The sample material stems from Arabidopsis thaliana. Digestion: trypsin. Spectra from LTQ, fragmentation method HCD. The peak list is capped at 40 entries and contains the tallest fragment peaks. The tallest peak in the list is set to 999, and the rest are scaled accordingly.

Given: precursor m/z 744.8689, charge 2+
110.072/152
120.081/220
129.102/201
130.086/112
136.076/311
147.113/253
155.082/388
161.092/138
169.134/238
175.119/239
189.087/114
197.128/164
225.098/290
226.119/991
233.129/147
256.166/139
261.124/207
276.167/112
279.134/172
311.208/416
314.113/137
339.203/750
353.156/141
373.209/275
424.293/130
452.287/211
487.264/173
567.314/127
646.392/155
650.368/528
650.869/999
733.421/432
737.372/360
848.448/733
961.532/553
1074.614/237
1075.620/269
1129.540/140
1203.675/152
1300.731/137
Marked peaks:
* 147.113 = y1 +K
* 373.209 = y3 +PE
* 1129.540 = y9
* 261.124 = b2 +YP
* 129.102 = y1-H2O
* 130.086 = y1-NH3
* 233.129 = a2
* 110.072 = H immonium
* 120.081 = F immonium
* 136.076 = Y immonium
Leading candidate: YPVTGFQWHPEK
Estimated confidence: 90%
Formula: C72H97N17O18 | Monoisotopic mass: 1487.7197 Da | Bond coverage: 4 of 11 | Order not fixed by the main ion series: Y1-P2, T4-H9, P10-E11